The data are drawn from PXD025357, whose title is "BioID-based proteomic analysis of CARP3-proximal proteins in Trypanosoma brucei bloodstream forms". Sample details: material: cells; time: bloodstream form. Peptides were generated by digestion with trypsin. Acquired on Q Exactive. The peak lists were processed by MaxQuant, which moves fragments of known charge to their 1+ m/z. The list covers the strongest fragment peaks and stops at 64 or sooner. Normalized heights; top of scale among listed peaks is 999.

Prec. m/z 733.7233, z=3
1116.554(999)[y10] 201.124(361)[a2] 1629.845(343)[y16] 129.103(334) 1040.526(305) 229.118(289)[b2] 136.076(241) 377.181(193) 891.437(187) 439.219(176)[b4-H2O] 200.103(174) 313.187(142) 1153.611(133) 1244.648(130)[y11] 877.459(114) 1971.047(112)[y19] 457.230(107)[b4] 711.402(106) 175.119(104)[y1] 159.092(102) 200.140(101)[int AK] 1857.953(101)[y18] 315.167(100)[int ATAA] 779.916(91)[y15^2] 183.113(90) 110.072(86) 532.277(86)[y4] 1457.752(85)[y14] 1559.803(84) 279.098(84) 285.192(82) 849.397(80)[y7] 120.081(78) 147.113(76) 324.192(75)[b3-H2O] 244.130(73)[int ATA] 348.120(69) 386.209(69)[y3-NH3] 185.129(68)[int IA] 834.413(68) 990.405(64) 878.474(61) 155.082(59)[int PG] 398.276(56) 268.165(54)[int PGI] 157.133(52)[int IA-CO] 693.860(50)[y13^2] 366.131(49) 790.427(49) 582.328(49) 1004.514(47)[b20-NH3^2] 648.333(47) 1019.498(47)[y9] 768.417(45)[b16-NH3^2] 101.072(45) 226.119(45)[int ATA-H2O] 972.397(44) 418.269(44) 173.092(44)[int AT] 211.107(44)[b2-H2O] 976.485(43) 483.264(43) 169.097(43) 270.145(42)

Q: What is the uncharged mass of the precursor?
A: 2198.148 Da, calculated as (m/z − 1.00728) × 3.

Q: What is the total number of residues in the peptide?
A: A total of 21 residues.

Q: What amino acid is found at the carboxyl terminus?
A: That is arginine (R).

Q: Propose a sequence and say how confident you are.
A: {"EVLDIATAAAKPGITTDELDR": "99%"}